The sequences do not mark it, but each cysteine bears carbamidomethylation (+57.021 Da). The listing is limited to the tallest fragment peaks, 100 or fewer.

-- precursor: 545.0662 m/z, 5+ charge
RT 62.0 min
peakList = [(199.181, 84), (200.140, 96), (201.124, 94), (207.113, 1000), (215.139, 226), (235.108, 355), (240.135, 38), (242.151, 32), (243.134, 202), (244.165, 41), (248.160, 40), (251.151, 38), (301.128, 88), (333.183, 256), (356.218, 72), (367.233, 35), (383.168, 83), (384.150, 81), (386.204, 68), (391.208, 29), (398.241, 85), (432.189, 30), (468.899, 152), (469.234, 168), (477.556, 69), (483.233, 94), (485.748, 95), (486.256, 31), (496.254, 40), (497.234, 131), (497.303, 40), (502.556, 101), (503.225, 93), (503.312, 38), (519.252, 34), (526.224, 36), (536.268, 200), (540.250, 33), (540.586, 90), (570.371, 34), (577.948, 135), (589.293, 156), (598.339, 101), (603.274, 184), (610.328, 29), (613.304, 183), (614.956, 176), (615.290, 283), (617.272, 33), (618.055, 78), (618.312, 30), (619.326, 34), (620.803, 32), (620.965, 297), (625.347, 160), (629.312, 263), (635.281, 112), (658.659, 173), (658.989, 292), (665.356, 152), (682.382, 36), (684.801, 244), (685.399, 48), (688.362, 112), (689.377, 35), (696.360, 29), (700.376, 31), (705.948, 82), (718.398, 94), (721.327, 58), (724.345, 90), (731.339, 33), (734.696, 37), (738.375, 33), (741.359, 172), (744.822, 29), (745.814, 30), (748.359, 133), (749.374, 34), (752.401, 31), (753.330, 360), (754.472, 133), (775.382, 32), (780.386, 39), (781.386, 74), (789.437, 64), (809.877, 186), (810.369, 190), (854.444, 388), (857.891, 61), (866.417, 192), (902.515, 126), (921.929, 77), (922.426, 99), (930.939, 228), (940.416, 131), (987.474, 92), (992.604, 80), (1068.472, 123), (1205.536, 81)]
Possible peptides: {"SFQSANIIELLHYHQCDSRSSTK": "99%"}
Mods: only the fixed ones; Elemental formula: C116H181N35O39S; Monoisotopic mass: 2720.2977 Da; Mass error: -1.1 ppm; Share of listed intensity explained: 53%; Species: Homo sapiens; Precursor neutral mass: 2720.295 Da
Peaks accounted for: {"a2": 207.113, "internal IE-CO": 215.139, "b2": 235.108, "internal IE": 243.134, "y2": 248.160, "internal LH": 251.151, "internal HY": 301.128, "y6^2": 333.183, "internal IIE": 356.218, "internal SANI": 386.204, "b4-H2O": 432.189, "y12^3": 502.556, "b5-H2O": 503.225, "y9-NH3^2": 526.224, "y13^3": 540.250, "y14^3": 577.948, "y10^2": 603.274, "b6-H2O": 617.272, "y15^3": 620.965, "b6": 635.281, "y16^3": 658.659, "y16^3 M+1": 658.989, "y6": 665.356, "y11^2": 684.801, "y17^3": 696.360, "b7-NH3": 731.339, "y12-NH3^2": 744.822, "b7": 748.359, "y12^2": 753.330, "y7": 780.386, "y13^2": 809.877, "y14-NH3^2": 857.891, "y14^2": 866.417, "y15-H2O^2": 921.929, "y15-NH3^2": 922.426, "y15^2": 930.939, "y8": 940.416, "y16^2": 987.474, "y9": 1068.472, "y10": 1205.536}

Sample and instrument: Taxonomy: Homo sapiens. Recorded for this sample: strain: U2OS; treatment: hydroxyurea; time: 24 h; extract: His10-SUMO-2 conjugate purification (denaturing). The proteins underwent trypsin digestion. Peptides were fragmented with HCD.